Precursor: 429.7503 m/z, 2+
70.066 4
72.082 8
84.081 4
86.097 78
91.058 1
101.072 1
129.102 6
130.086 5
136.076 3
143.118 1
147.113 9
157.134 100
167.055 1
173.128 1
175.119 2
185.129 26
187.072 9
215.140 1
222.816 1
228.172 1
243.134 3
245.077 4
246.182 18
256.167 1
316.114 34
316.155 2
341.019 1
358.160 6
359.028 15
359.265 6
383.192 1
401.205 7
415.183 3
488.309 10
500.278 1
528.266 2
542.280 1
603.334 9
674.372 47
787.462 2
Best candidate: ALADEIVK
Reliability: near certain, 99%
Formula: C38H67N9O13 | Intensity explained: 88% | Observed mass: 857.486 Da | Stretches of unproven order: none
Explained peaks: 147.113 (y1); 246.182 (y2); 359.265 (y3); 488.309 (y4); 603.334 (y5); 674.372 (y6); 787.462 (y7); 185.129 (b2); 256.167 (b3); 129.102 (y1-18); 130.086 (y1-17); 157.134 (a2); 228.172 (a3); 187.072 (internal AD); 215.140 (internal EI-28); 243.134 (internal EI); 245.077 (internal DE); 316.114 (internal ADE); 358.160 (internal DEI); 72.082 (imm(V)); 84.081 (imm(K-17)); 86.097 (imm(L/I))

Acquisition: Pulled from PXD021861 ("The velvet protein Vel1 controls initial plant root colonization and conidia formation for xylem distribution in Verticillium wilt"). The sample was sourced from Verticillium dahliae JR2. Sample details: strain: JR2; material: mycelium; medium: potato dextrose medium; time: 72 h growth; extract: GFP-Trap affinity pull-down. The protein sample was treated with trypsin for digestion. Instrument | Q Exactive HF. The peak lists were processed by MaxQuant, which moves fragments of known charge to their 1+ m/z.